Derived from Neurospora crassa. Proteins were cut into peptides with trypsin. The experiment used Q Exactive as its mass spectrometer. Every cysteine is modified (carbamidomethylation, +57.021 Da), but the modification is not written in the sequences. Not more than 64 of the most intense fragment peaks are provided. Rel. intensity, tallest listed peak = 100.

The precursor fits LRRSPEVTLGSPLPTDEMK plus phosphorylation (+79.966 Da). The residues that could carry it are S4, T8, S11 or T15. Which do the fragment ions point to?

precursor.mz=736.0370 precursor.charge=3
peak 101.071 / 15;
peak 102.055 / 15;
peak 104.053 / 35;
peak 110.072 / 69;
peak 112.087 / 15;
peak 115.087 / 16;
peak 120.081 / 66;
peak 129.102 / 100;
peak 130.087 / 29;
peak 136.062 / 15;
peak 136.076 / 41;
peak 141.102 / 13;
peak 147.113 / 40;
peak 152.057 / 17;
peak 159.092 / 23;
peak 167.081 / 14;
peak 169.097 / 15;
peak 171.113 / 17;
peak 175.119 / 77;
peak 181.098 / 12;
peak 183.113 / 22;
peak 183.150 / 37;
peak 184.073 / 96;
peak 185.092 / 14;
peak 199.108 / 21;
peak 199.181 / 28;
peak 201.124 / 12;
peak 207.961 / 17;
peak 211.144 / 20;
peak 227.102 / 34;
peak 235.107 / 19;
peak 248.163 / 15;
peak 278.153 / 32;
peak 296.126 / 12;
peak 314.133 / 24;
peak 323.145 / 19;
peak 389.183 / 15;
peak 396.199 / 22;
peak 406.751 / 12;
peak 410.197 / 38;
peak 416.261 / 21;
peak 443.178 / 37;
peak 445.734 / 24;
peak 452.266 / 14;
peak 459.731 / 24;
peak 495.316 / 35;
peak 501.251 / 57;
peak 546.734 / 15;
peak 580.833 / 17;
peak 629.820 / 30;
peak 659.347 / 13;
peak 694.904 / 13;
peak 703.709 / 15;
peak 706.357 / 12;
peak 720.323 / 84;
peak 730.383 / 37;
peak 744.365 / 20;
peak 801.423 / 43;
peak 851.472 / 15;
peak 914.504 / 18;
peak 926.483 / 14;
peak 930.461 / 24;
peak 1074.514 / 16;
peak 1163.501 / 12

Position of the modification: S4. Written out: LRRS[Phospho]PEVTLGSPLPTDEMK. Fits S4, not T8: b6(2+) at 410.197 and b7(2+) at 459.731. The assignment to S4 agrees with b6(2+) at 410.197, b7(2+) at 459.731 and y10 at 1074.514, while the assignment to S11 does not. A fit to b6(2+) at 410.197, y6 at 720.323 and y8 at 930.461 is obtained with S4 and not with T15.

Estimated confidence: 0.99
Peak identities:
* 129.102 = y1-H2O
* 720.323 = y6
* 501.251 = b8-H2O(2+)
* 147.113 = y1
* 410.197 = b6(2+)
* 443.178 = int PTDE
* 495.316 = b4-H3PO4
* 104.053 = immonium M
* 278.153 = y2
* 629.820 = b11-H2O(2+)
* 130.087 = y1-NH3
* 930.461 = y8
* 459.731 = b7(2+)
* 314.133 = int PTD
* 1074.514 = y10
* 248.163 = b4-H3PO4(2+)
* 112.087 = immonium R-NH3
* 102.055 = immonium E
* 389.183 = y3-H2O
* 851.472 = b16-H3PO4(2+)
* 694.904 = b13-H3PO4(2+)
* 296.126 = int PTD-H2O